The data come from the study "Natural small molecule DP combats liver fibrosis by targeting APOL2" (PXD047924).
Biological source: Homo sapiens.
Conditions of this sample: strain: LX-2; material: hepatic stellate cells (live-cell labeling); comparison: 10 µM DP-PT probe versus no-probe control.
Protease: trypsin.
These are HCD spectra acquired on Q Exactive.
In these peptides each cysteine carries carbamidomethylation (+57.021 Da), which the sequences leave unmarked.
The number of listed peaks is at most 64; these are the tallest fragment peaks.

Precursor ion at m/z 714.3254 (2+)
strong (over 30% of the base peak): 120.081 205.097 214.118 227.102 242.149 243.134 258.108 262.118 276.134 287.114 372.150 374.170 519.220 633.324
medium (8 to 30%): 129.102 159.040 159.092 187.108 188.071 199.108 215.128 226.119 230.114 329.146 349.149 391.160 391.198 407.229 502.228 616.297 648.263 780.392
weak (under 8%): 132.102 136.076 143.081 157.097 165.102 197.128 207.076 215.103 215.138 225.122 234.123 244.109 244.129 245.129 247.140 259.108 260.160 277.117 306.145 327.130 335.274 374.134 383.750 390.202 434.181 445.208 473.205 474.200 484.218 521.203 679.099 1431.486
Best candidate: (carb)-DVNFEFPEFQL, probability 90%
Mods: carbamylation on the N-terminus
Theoretical neutral mass: 1426.6405 Da
Precursor error: -3.0 ppm
Bond coverage: 9 of 10
Protein: Small ribosomal subunit protein eS7 (RPS7, P62081)
Position in protein: 184-194
Protein's organism: Homo sapiens
Measured neutral mass: 1426.636 Da
Labelled peaks:
132.10 → y1
260.16 → y2
407.23 → y3
633.32 → y5
780.39 → y6
159.04 → b1
258.11 → b2
372.15 → b3
519.22 → b4
648.26 → b5
242.15 → y2-H2O
243.13 → y2-NH3
390.20 → y3-NH3
616.30 → y5-NH3
230.11 → a2
374.17 → int. EFP
391.16 → int. NFE
502.23 → int. PEFQ
120.08 → immonium F